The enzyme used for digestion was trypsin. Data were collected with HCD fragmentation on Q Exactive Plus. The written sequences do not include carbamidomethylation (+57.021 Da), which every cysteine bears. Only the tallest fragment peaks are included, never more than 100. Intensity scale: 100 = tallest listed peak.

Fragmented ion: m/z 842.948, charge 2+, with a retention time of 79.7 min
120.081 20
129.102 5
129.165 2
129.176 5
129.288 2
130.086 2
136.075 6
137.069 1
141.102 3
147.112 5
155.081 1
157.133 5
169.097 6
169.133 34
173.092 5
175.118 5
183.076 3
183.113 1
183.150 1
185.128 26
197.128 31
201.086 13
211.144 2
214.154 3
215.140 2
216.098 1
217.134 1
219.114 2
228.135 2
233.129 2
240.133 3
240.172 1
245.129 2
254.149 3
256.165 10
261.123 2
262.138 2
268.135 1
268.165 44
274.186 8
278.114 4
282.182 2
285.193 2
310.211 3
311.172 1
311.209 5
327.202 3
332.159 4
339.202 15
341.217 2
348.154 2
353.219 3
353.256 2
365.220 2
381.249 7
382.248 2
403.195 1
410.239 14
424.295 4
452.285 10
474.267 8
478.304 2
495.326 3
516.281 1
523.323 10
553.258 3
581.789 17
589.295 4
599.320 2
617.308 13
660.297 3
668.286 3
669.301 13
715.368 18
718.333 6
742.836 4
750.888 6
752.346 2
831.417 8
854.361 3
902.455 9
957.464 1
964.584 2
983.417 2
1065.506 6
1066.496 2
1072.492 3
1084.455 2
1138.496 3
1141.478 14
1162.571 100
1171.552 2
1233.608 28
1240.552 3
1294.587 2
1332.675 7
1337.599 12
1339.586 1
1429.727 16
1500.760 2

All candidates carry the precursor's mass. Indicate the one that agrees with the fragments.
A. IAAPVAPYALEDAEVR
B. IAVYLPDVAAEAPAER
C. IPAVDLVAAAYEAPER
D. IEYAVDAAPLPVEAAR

The peptide is IAAPVAPYALEDAEVR (A).

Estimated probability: 99%
Labelled peaks: y1 (175.118), y2 (274.186), y4 (474.267), y5 (589.295), y6 (718.333), y7 (831.417), y8 (902.455), y10 (1162.571), y10^2+ (581.789), y11 (1233.608), y11^2+ (617.308), y12 (1332.675), y13 (1429.727), y13^2+ (715.368), y14 (1500.760), y14^2+ (750.888), b2 (185.128), b3 (256.165), b4 (353.219), b5 (452.285), b6 (523.323), a2 (157.133), a6 (495.326), internal-AP-CO (141.102), internal-AP (169.097), internal-PV-CO (169.133), internal-AE-CO (173.092), internal-AE-H2O (183.076), internal-PV (197.128), internal-AE (201.086), internal-PY-CO (233.129), internal-AAP (240.133), internal-PY (261.123), internal-APV (268.165), internal-APY (332.159), internal-AAPV (339.202), internal-PVAP (365.220), internal-APYA (403.195), internal-PVAPYA (599.320), immonium Y (136.075)